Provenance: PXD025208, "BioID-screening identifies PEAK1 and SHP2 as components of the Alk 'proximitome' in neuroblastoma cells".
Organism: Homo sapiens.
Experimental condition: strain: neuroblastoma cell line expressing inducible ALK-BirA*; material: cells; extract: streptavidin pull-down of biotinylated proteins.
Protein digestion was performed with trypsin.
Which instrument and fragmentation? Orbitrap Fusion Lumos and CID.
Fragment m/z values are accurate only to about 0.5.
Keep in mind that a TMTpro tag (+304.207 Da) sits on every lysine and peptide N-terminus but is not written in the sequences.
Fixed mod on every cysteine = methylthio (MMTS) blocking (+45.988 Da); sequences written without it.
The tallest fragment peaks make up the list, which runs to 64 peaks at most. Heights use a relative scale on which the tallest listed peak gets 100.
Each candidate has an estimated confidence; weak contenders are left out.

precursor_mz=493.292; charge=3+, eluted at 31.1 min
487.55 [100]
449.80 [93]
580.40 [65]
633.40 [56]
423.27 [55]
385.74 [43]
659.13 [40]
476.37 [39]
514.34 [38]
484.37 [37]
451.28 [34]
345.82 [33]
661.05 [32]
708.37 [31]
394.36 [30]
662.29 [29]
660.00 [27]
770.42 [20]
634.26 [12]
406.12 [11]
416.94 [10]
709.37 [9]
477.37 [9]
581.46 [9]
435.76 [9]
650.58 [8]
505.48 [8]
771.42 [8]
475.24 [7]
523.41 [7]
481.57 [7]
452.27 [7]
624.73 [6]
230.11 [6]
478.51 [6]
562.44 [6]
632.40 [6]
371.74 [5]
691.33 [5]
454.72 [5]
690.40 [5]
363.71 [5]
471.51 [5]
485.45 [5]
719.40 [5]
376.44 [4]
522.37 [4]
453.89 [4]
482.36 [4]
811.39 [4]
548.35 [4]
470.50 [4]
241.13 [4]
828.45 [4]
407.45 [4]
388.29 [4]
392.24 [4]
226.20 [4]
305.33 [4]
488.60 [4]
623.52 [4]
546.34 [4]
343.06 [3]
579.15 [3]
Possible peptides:
  SLQHQEK (very strong, 99%)
Chemical formula: C52[13C]14H110N14[15N]4O19 | Cleavages seen: 5 of 6 | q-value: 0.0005 | Source protein: NHS-like protein 3 (NHSL3, Q9P206) | Neutral mass: 1476.854 Da | Order not fixed by the main ion series: L2-Q3
Peak identities:
451.28: y1
580.40: y2
708.37: y3
423.27: y4++
392.24: b1
633.40: b3
770.42: b4
385.74: b4++
449.80: b5++
514.34: b6++
690.40: y3-H2O
691.33: y3-NH3
452.27: y1 M+1
581.46: y2 M+1
634.26: b3 M+1
709.37: y3 M+1
771.42: b4 M+1